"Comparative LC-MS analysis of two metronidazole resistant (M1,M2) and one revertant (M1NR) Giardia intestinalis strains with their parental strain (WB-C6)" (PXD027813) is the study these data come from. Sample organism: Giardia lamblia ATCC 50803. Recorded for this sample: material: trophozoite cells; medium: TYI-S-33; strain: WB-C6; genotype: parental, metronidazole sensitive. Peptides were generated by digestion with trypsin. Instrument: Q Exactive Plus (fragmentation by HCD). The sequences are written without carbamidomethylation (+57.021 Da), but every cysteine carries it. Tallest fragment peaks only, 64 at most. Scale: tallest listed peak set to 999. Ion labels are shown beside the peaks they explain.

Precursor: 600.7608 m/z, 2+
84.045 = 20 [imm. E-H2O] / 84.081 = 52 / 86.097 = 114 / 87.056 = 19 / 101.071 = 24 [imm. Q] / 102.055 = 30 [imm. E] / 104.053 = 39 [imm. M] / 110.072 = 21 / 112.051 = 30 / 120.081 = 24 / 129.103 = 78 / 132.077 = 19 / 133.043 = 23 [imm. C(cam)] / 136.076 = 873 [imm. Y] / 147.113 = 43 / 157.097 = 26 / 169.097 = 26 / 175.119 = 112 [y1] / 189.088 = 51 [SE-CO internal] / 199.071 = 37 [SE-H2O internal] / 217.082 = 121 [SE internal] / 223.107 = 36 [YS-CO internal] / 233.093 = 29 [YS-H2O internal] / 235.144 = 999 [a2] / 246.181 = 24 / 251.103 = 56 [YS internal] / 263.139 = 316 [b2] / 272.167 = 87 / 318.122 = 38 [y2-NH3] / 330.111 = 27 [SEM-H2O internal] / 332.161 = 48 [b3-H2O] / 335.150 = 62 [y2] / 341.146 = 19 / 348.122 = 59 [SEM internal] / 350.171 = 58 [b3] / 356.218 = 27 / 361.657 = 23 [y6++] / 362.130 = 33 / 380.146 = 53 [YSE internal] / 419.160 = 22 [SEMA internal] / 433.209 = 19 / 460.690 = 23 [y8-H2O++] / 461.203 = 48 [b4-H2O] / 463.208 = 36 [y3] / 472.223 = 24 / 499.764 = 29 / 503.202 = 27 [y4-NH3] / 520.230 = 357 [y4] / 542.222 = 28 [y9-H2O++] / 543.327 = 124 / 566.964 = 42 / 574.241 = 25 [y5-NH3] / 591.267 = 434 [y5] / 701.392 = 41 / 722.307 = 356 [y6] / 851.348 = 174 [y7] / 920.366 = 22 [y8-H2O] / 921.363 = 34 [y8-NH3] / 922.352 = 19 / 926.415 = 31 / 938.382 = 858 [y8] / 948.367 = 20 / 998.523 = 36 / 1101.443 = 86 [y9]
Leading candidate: VYSEMAGQCR (high, 99%)
Theoretical neutral mass: 1199.5063 Da
Error: +0.6 ppm
Cleavages seen: 9 of 9
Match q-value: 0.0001
Precursor neutral mass: 1199.507 Da
Residues the ladder does not order: none